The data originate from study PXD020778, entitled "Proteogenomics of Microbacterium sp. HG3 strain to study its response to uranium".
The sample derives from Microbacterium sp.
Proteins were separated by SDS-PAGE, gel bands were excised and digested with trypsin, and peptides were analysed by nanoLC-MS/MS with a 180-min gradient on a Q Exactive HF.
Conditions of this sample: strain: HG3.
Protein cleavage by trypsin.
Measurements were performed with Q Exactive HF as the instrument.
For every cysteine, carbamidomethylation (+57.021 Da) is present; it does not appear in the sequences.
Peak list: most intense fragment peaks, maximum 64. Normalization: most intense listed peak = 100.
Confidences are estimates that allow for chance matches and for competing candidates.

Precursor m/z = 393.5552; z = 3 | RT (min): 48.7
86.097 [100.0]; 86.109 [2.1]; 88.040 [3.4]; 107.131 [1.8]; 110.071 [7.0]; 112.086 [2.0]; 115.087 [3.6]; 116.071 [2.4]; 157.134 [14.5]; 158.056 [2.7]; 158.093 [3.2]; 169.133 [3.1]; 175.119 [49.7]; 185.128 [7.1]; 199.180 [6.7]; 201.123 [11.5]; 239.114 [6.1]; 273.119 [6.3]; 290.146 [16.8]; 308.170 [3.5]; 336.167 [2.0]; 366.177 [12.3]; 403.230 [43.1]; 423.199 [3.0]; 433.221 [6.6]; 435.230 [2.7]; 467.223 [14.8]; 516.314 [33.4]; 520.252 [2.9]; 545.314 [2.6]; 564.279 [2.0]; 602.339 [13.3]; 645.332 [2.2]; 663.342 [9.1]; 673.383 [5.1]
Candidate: DIHTPVLLDR
Estimated confidence: secure, 99%
Not ruled out: -
Mods: none; Molecular formula: C52H87N15O16; Calculated mass: 1177.6455 Da; Precursor mass error: -1.5 ppm; Cleavages seen: 7 of 9; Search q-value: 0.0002; Observed mass: 1177.644 Da; Residues the ladder does not order: D1-H3
Fragment annotation: 175.119: y1 | 290.146: y2 | 403.230: y3 | 516.314: y4 | 366.177: b3 | 467.223: b4 | 564.279: b5 | 663.342: b6 | 158.093: y1-NH3 | 273.119: y2-NH3 | 645.332: b6-H2O | 88.040: a1 | 201.123: a2 | 239.114: int. HT | 336.167: int. HTP | 86.097: imm. L/I | 110.071: imm. H | 112.086: imm. R-NH3